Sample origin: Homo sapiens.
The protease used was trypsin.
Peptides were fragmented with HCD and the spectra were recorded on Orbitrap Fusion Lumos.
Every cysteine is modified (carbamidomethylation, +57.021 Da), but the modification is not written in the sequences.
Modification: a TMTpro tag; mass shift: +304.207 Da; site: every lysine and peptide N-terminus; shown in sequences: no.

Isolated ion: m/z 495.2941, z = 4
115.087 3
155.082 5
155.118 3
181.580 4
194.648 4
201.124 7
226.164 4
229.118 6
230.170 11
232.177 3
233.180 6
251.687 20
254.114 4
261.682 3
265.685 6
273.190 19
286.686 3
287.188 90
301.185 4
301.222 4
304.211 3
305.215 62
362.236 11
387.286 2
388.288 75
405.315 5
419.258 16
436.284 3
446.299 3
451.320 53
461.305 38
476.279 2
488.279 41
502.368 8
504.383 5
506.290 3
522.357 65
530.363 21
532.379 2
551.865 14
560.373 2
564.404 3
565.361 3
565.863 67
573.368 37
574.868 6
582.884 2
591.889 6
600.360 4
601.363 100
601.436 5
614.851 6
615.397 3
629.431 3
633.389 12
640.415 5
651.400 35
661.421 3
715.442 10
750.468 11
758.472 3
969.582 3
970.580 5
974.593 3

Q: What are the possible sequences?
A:
1) GGS[Phospho]LPKVEAK - 0.99

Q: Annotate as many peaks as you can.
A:
  201.12 internal VE-CO
  226.16 y(1)^2
  229.12 internal VE
  261.68 y(2)^2
  305.22 tag ion
  362.24 b(1)
  419.26 b(2)
  451.32 y(1)
  488.28 b(3)-H3PO4
  502.37 internal PK-CO
  504.38 internal KV-CO
  522.36 y(2)
  530.36 internal PK
  532.38 internal KV
  565.86 b(6)-H3PO4^2
  582.88 y(5)-H2O^2
  591.89 y(5)^2
  601.36 b(4)-H3PO4
  614.85 b(6)^2
  615.40 b(7)-H3PO4^2
  629.43 internal PKV
  633.39 y(3)-H2O
  640.42 y(6)^2
  651.40 y(3)
  661.42 internal KVE
  715.44 b(9)-H3PO4^2
  750.47 y(4)
  758.47 internal PKVE

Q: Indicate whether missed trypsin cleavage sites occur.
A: 1, located after K6.